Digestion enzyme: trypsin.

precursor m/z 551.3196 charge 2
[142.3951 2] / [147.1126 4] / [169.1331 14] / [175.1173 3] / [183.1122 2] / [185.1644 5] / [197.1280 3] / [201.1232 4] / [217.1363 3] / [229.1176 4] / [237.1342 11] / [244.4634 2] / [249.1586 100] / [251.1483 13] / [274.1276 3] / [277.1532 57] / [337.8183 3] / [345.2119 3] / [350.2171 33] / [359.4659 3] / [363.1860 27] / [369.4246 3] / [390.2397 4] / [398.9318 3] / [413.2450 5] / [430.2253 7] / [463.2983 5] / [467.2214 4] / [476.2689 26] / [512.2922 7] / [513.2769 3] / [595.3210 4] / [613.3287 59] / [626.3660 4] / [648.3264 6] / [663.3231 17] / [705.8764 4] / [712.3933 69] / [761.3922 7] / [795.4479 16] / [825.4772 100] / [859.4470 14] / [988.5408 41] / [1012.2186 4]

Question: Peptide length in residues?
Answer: Length: 9 residues.

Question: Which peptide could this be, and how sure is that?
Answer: LYIVHLSEK
Posterior probability: 0.99
Lower-ranked matches: -

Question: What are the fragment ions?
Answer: y1 = 147.1126; y3 = 363.1860; y4 = 476.2689; y5 = 613.3287; y6 = 712.3933; y7 = 825.4772; y7^2 = 413.2450; y8 = 988.5408; b2 = 277.1532; b3 = 390.2397; b5 = 626.3660; y5-18 = 595.3210; a2 = 249.1586; LS-18 internal = 183.1122; LS internal = 201.1232; VH internal = 237.1342; HL internal = 251.1483; IVH internal = 350.2171; IVHL internal = 463.2983; HLSE internal = 467.2214; YIVH internal = 513.2769

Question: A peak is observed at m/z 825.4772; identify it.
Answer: The ion observed at m/z 825.4772 is y7. It represents the last 7 residues (IVHLSEK), charge 1+.